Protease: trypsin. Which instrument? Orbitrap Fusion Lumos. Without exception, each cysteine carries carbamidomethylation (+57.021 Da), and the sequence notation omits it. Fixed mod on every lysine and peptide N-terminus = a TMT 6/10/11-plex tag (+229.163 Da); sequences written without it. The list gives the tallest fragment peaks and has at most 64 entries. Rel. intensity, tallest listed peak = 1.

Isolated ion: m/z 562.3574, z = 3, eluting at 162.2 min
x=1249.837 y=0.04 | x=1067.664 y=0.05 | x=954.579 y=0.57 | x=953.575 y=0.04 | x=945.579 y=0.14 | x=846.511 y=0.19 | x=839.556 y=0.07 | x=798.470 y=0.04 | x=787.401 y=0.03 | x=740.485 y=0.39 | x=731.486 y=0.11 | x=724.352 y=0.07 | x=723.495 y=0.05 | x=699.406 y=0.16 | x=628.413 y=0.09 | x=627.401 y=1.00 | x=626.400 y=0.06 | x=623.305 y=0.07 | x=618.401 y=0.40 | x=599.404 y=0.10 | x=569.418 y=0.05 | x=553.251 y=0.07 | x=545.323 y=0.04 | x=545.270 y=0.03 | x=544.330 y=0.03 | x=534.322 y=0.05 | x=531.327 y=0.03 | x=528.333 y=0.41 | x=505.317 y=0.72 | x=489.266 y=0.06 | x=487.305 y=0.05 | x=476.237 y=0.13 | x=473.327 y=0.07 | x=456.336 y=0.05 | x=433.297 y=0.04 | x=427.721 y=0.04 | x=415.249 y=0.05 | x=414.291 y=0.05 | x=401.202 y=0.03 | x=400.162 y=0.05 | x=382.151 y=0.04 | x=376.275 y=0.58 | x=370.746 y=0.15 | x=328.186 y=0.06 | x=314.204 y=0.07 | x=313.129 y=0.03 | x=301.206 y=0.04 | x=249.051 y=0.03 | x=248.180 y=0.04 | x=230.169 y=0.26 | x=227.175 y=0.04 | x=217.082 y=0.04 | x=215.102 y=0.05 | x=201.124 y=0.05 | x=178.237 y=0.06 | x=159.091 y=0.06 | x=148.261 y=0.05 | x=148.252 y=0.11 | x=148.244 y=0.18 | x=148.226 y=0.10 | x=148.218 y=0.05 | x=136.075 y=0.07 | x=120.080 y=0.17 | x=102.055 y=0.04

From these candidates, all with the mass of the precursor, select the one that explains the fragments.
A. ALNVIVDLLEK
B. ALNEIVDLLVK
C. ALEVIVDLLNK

The answer is ALNVIVDLLEK, option A.

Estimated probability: 0.99
Matched peaks:
- y1, 376.275
- y2, 505.317
- y3, 618.401
- y4, 731.486
- y5, 846.511
- y6, 945.579
- b1, 301.206
- b2, 414.291
- b3, 528.333
- b4, 627.401
- b5, 740.485
- b6, 839.556
- b7, 954.579
- b8, 1067.664
- y2-H2O, 487.305
- y5-NH3 2+, 415.249
- a4, 599.404
- int VD, 215.102
- int LL, 227.175
- int IVD, 328.186
- imm. E, 102.055
- tag ion, 230.169